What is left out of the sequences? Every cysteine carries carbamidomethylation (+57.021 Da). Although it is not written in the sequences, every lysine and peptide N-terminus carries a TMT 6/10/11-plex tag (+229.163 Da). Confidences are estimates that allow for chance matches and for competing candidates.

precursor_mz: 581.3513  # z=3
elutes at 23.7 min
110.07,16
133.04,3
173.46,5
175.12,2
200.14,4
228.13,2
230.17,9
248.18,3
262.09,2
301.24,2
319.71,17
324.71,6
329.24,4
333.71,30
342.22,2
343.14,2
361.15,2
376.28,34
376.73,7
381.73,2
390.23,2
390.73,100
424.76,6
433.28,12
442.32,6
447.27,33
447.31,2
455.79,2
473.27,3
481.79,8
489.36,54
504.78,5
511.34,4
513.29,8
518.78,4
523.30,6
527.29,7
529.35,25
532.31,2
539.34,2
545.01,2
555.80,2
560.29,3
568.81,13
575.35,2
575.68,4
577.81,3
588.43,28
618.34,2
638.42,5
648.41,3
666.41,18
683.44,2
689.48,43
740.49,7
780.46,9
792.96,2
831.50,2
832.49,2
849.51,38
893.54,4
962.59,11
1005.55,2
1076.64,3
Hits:
1. VLSHNLCTVLK, 99%
Modified residues: only the fixed ones | Calculated monoisotopic mass: 1741.0326 Da | Mass error: -0.3 ppm | Explained intensity: 83% | Bonds covered: 10 of 10 | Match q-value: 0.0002 | Species: Homo sapiens
Assignments:
- 376.28: y1
- 489.36: y2
- 588.43: y3
- 689.48: y4
- 849.51: y5
- 962.59: y6
- 1076.64: y7
- 329.24: b1
- 442.32: b2
- 529.35: b3
- 666.41: b4
- 333.71: b4++
- 780.46: b5
- 390.73: b5++
- 893.54: b6
- 447.27: b6++
- 527.29: b7++
- 577.81: b8++
- 831.50: y5-H2O
- 832.49: y5-NH3
- 511.34: b3-H2O
- 648.41: b4-H2O
- 324.71: b4-H2O++
- 381.73: b5-H2O++
- 518.78: b7-NH3++
- 568.81: b8-H2O++
- 618.34: b9-H2O++
- 301.24: a1
- 638.42: a4
- 575.35: precursor-H2O+++
- 575.68: precursor-NH3+++
- 200.14: int. NL-CO
- 228.13: int. NL
- 262.09: int. CT
- 343.14: int. CTV-H2O
- 361.15: int. CTV
- 110.07: imm. H
- 133.04: imm. C(cam)
- 230.17: intact tag

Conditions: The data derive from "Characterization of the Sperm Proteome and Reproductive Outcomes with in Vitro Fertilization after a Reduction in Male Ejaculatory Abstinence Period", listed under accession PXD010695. Origin (species): Homo sapiens. Proteins were cut into peptides with trypsin. Recorded with HCD fragmentation (instrument: Orbitrap Fusion).